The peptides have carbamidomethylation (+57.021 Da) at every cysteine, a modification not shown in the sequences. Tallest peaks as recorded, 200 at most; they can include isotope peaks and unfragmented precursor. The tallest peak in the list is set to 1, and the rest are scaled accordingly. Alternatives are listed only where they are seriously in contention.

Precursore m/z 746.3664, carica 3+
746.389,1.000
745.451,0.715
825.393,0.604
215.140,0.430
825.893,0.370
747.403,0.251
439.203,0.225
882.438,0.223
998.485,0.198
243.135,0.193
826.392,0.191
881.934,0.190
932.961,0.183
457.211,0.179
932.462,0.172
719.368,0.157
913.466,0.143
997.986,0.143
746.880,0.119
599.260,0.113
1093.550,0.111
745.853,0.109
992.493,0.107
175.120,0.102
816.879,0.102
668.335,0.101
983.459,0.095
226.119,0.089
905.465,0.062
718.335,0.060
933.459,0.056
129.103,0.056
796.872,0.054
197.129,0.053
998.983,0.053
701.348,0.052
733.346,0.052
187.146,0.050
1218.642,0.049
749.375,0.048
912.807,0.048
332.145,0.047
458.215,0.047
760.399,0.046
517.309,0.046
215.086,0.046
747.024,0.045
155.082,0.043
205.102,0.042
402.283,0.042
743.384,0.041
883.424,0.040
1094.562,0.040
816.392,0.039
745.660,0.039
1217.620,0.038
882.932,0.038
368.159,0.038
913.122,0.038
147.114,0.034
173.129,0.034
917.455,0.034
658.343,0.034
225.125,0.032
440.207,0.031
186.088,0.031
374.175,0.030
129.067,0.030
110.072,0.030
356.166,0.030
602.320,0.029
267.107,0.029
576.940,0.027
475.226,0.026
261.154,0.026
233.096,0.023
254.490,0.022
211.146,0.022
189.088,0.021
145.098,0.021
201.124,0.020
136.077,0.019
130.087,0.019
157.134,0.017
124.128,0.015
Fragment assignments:
m/z 129.103: y(1)-H2O
m/z 130.087: y(1)-NH3
m/z 147.114: y(1)
m/z 186.088: internal GQ
m/z 189.088: internal TS
m/z 205.102: internal MT-CO
m/z 215.086: internal MT-H2O
m/z 215.140: a(2)
m/z 225.125: b(2)-H2O
m/z 233.096: internal MT
m/z 243.135: b(2)
m/z 356.166: b(3)-H2O
m/z 374.175: b(3)
m/z 402.283: y(3)
m/z 457.211: b(4)-H2O
m/z 458.215: b(4)-H2O 13C
m/z 475.226: b(4)
m/z 517.309: y(4)
m/z 668.335: y(12)^2
m/z 701.348: y(6)-H2O
m/z 719.368: y(6)
m/z 796.872: y(14)^2
m/z 816.392: y(15)-H2O^2
m/z 816.879: y(15)-NH3^2
m/z 825.393: y(15)^2
m/z 825.893: y(15)^2 13C
m/z 826.392: y(15)^2 13C2
m/z 881.934: y(16)^2
m/z 882.438: y(16)^2 13C
m/z 882.932: y(16)^2 13C2
m/z 905.465: y(8)
m/z 932.462: y(17)^2
m/z 932.961: y(17)^2 13C
m/z 933.459: y(17)^2 13C2
m/z 992.493: y(9)
m/z 997.986: y(18)^2
m/z 998.485: y(18)^2 13C
m/z 998.983: y(18)^2 13C2
m/z 1093.550: y(10)
m/z 1094.562: y(10) 13C
Peptide call: EIMTLGQENQTSSVSDDRVK - very strong, 99%
Molecular formula: C90H153N27O37S
Monoisotopic mass: 2236.0641 Da
Error: +5.9 ppm
Matched intensity: 52%
Bond coverage: 13 of 19

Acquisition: Organism(s): Homo sapiens. Enzymatic digestion was performed using trypsin. Precursors were fragmented using HCD.